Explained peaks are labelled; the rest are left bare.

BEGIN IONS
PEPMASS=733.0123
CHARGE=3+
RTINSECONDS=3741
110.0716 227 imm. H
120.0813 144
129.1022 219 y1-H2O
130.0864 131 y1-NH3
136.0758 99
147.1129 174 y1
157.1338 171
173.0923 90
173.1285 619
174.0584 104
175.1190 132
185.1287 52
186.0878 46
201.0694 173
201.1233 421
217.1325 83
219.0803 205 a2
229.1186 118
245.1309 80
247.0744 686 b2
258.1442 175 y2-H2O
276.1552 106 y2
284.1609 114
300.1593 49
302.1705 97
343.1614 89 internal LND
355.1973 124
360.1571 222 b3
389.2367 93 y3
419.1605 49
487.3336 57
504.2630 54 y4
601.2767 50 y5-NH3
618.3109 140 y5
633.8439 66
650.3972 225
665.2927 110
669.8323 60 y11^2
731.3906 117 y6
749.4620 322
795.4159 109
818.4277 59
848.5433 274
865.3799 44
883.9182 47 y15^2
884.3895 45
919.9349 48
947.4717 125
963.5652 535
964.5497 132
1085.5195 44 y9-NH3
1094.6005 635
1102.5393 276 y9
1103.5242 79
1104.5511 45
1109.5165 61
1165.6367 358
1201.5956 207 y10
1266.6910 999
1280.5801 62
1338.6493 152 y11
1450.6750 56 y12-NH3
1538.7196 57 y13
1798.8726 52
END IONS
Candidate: MDLANNAEHVNQELNDLEK
Probability: 0.99
Elemental formula: C90H145N27O35S
Precursor error: +1.5 ppm
Bond coverage: 13 of 18
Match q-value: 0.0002
Source protein: Nucleoprotein TPR isoform X1 (LOC413792, A0A7M7MP33)
Organism: Apis mellifera
Residues the ladder does not order: M1-D2, A7-E8, N11-E13
Probable second peptide in the scan: TVTAMDVVYALKR (2+, m/z 733.91): y1 175.1190, b2 201.1233, b3 302.1705, y4 487.3336, y5 650.3972, y6 749.4620, y9 1094.6005, y10 1165.6367

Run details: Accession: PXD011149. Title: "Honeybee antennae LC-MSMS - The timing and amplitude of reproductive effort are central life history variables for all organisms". Organism(s): Apis mellifera. Cleaved with trypsin. Mass spectrometer: Q Exactive.